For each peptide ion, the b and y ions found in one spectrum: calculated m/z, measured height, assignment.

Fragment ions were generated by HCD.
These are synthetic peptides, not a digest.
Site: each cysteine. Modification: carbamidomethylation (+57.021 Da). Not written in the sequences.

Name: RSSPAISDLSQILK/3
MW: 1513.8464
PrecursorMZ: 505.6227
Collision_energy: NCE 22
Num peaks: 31
147.113 121 y1
214.616 16 b4^2
250.135 37 b5^2
260.197 70 y2
306.677 174 b6^2
331.172 20 b3
350.193 148 b7^2
351.231 38 y6^2
373.281 36 y3
407.706 42 b8^2
408.745 20 y7^2
452.261 185 y8^2
464.248 70 b9^2
499.262 999 b5
501.340 69 y4
507.764 56 b10^2
508.803 69 y9^2
571.794 39 b11^2
588.372 441 y5
612.346 483 b6
628.336 102 b12^2
684.878 34 b13^2
699.378 48 b7
701.456 256 y6
814.405 230 b8
816.483 276 y7
903.515 559 y8
927.489 6 b9
1016.599 29 y9
1142.580 29 b11
1255.664 6 b12

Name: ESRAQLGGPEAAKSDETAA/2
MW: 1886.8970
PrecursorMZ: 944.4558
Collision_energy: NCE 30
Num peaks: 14
572.279 470 b5
685.363 503 b6
721.336 296 y7
742.384 526 b7
749.368 999 b15^2
799.406 409 b8
813.890 674 b16^2
864.413 500 b17^2
899.932 772 b18^2
1025.501 477 b10
1096.538 701 b11
1167.575 868 b12
1295.670 270 b13
1316.633 255 y14

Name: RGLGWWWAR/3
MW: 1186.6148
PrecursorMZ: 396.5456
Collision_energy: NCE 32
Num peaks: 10
175.119 601 y1
214.130 49 b2
246.156 407 y2
285.661 34 b5^2
327.214 131 b3
384.235 840 b4
432.235 999 y3
570.315 401 b5
618.315 445 y4
756.394 57 b6

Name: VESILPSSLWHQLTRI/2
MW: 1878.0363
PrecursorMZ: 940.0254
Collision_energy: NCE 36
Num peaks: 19
229.118 430 b2
288.203 21 y2
316.150 489 b3
389.251 71 y3
429.234 59 b4
502.335 57 y4
577.327 14 y9^2
620.844 18 y10^2
630.393 109 y5
669.370 101 y11^2
726.403 36 b7
767.452 211 y6
953.532 156 y7
1066.616 38 y8
1153.648 48 y9
1240.680 95 y10
1337.732 999 y11
1450.817 140 y12
1650.933 28 y14